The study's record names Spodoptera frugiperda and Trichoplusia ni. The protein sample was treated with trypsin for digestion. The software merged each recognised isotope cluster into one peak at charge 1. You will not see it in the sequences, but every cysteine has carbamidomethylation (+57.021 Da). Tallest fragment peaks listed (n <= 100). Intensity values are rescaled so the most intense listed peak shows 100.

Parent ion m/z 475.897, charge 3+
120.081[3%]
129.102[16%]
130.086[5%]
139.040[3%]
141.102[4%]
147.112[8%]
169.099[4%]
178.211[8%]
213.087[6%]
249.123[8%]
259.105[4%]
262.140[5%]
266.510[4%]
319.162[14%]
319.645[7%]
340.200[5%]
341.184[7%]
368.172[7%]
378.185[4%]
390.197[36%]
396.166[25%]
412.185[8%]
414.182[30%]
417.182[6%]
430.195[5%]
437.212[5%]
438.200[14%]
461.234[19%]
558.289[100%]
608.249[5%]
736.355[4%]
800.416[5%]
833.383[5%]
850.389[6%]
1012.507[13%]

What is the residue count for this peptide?
Number of residues: 13.

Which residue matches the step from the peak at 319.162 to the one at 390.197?
Between the peaks lies a gap of 71.035, matching alanine (A), for which the residue mass is 71.037.

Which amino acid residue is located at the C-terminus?
K, lysine.

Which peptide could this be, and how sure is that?
EFHPDKNPAAGDK
Confidence: 0.99

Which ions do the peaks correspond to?
120.081 is immonium F; 129.102 is y1-H2O; 130.086 is y1-NH3; 141.102 is int. PA-CO; 147.112 is y1; 169.099 is int. PA; 213.087 is int. PD; 249.123 is a2; 259.105 is b2-H2O; 262.140 is y2; 319.162 is y3; 340.200 is int. KNP; 341.184 is int. PDK; 390.197 is y4; 396.166 is b3-H2O; 412.185 is int. PAAGD; 414.182 is b3; 461.234 is y5; 558.289 is y6; 608.249 is b5-H2O; 800.416 is y8; 850.389 is b7-H2O; 1012.507 is y10